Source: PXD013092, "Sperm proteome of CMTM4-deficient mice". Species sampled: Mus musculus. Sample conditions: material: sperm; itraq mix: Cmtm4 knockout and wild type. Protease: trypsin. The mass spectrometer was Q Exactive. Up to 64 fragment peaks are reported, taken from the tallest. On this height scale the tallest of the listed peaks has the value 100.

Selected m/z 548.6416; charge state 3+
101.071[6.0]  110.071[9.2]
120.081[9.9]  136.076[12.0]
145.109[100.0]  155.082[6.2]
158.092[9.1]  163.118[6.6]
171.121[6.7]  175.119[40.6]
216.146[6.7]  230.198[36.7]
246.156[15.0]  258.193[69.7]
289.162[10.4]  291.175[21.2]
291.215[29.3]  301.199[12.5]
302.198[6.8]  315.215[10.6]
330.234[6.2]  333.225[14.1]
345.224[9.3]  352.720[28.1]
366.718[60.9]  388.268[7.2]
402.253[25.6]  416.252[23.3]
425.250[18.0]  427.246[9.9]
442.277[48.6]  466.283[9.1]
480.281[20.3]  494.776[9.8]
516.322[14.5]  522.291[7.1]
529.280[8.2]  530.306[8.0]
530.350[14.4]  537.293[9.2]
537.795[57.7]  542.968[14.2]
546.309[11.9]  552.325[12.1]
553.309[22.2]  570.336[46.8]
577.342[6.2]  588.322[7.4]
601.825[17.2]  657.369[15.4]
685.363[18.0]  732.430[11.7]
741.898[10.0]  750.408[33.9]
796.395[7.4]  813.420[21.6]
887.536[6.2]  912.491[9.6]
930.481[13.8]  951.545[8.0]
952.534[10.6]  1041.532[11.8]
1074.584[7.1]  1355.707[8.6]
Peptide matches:
* (+144.10)-WK(+144.10)EVQDQPGLR | 0.99
Modifications: an iTRAQ 4-plex tag on the N-terminus and an iTRAQ 4-plex tag on K2 | Monoisotopic mass: 1642.9035 Da | Error: -0.3 ppm | Intensity explained: 53% | Protein match: GDH/6PGL endoplasmic bifunctional protein (H6pd, Q8CFX1) | Position in protein: 425-435 | Neutral mass: 1642.903 Da | Stretches of unproven order: G9-L10
Explained peaks:
101.071[6.0][Q immonium]  110.071[9.2][n/a]
120.081[9.9][n/a]  136.076[12.0][n/a]
145.109[100.0][cleaved tag]  155.082[6.2][int(PG)]
158.092[9.1][y1-NH3]  163.118[6.6][n/a]
171.121[6.7][n/a]  175.119[40.6][y1]
216.146[6.7][n/a]  230.198[36.7][n/a]
246.156[15.0][n/a]  258.193[69.7][n/a]
289.162[10.4][n/a]  291.175[21.2][n/a]
291.215[29.3][n/a]  301.199[12.5][n/a]
302.198[6.8][b2++]  315.215[10.6][n/a]
330.234[6.2][n/a]  333.225[14.1][n/a]
345.224[9.3][y3]  352.720[28.1][n/a]
366.718[60.9][b3++]  388.268[7.2][n/a]
402.253[25.6][n/a]  416.252[23.3][b4++]
425.250[18.0][y4-NH3]  427.246[9.9][n/a]
442.277[48.6][y4]  466.283[9.1][n/a]
480.281[20.3][b5++]  494.776[9.8][n/a]
516.322[14.5][n/a]  522.291[7.1][n/a]
529.280[8.2][b6-NH3++]  530.306[8.0][n/a]
530.350[14.4][n/a]  537.293[9.2][n/a]
537.795[57.7][b6++]  542.968[14.2][prec-NH3+++]
546.309[11.9][n/a]  552.325[12.1][n/a]
553.309[22.2][y5-NH3]  570.336[46.8][y5]
577.342[6.2][n/a]  588.322[7.4][n/a]
601.825[17.2][b7++]  657.369[15.4][y10++]
685.363[18.0][y6]  732.430[11.7][b3]
741.898[10.0][n/a]  750.408[33.9][n/a]
796.395[7.4][y7-NH3]  813.420[21.6][y7]
887.536[6.2][n/a]  912.491[9.6][y8]
930.481[13.8][n/a]  951.545[8.0][n/a]
952.534[10.6][n/a]  1041.532[11.8][y9]
1074.584[7.1][b6]  1355.707[8.6][n/a]